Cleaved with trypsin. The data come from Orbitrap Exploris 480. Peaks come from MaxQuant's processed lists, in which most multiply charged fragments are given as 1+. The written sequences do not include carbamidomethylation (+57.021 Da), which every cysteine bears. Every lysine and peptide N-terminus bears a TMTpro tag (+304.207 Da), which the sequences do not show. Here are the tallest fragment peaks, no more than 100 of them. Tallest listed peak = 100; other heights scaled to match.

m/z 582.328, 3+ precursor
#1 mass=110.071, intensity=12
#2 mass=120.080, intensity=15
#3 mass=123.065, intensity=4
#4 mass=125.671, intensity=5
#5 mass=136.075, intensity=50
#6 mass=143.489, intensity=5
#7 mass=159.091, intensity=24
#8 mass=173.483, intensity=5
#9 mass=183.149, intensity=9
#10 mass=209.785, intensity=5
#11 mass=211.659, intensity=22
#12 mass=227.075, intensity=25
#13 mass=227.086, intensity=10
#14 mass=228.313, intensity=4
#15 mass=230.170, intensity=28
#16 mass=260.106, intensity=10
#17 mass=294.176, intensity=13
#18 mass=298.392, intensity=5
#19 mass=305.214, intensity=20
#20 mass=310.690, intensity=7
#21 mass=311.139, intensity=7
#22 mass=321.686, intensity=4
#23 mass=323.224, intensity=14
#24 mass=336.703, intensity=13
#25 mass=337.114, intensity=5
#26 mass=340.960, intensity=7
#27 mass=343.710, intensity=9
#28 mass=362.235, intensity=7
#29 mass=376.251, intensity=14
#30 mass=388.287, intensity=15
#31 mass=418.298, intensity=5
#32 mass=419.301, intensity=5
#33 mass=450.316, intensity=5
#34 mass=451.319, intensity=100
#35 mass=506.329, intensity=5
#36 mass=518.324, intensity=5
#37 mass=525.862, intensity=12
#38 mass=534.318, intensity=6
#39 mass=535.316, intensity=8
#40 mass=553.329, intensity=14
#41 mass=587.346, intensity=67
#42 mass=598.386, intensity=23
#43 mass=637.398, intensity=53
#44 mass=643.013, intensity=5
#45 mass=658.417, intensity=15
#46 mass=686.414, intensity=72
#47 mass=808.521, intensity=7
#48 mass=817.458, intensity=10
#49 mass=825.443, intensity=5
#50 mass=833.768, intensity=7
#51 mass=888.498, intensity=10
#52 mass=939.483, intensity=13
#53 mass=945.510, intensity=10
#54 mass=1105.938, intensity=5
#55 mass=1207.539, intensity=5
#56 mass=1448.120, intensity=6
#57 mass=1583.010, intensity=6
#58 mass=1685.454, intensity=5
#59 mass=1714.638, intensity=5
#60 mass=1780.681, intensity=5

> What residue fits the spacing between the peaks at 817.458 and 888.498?
The observed gap, 71.040, agrees with the residue mass of alanine (A), 71.037.

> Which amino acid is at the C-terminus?
The residue is lysine (K).

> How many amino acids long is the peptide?
It contains 10 residues.

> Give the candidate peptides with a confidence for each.
GPQVMAGYWK (99%)

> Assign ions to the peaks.
136.075 Imm-Y | 159.091 Imm-W | 260.106 MAG internal | 305.214 cleaved tag | 310.690 y2-NH3++ | 362.235 b1 | 451.319 y1 | 587.346 b3 | 637.398 y2 | 658.417 a4 | 686.414 b4 | 817.458 b5 | 888.498 b6 | 945.510 b7

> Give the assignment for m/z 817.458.
The ion at m/z 817.458 is b5, corresponding to the first 5 residues (GPQVM), charge 1+.

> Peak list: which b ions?
b1, b3, b4, b5, b6 and b7.